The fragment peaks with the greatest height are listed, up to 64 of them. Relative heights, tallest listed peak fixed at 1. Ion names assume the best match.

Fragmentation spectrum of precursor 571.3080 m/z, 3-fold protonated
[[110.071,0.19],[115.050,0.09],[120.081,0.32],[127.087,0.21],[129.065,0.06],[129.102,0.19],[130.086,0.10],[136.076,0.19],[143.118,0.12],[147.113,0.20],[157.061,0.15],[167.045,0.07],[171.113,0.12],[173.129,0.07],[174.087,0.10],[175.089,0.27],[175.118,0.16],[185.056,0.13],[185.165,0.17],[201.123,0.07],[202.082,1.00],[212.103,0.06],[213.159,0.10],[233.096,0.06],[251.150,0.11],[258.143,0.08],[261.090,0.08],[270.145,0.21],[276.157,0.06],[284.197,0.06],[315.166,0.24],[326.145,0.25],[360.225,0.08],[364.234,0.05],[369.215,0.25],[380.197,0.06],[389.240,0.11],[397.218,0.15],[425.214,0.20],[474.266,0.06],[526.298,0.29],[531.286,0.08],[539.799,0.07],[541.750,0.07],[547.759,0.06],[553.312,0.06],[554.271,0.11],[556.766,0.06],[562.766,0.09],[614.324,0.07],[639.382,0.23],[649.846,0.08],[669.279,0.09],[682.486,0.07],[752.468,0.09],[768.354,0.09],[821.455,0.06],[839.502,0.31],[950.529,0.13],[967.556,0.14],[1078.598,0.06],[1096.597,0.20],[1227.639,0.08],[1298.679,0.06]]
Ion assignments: 147.11 -> y1 +K, 276.16 -> y2 +E, 389.24 -> y3 +L, 526.30 -> y4 +H, 639.38 -> y5 +L, 752.47 -> y6 +I, 839.50 -> y7 +S, 967.56 -> y8 +Q, 1096.60 -> y9 +E, 1227.64 -> y10 +M, 614.32 -> y10²⁺, 1298.68 -> y11 +A, 649.85 -> y11²⁺, 202.08 -> b2 +SN, 315.17 -> b3 +L, 129.10 -> y1-H2O, 130.09 -> y1-NH3, 258.14 -> y2-H2O, 950.53 -> y8-NH3, 1078.60 -> y9-H2O, 539.80 -> y9-H2O²⁺, 185.06 -> b2-NH3, 174.09 -> a2, 143.12 -> int VA-CO, 171.11 -> int VA, 173.13 -> int SI-CO, 185.17 -> int LV-CO, 201.12 -> int SI, 213.16 -> int LV, 233.10 -> int ME-CO, 251.15 -> int LH, 261.09 -> int ME, 284.20 -> int LVA, 364.23 -> int ILH, 110.07 -> Imm-H
Likeliest peptide: SNLVAMEQSILHLEK
Match probability: 0.99
Theoretical neutral mass: 1710.8975 Da; Bond coverage: 13 of 14; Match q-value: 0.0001; Taxon: Mus musculus; Stretches of unproven order: S1-N2

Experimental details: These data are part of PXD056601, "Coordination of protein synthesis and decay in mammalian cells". Species: Mus musculus. For digestion, trypsin was used. Recorded with HCD fragmentation (instrument: Orbitrap Exploris 480).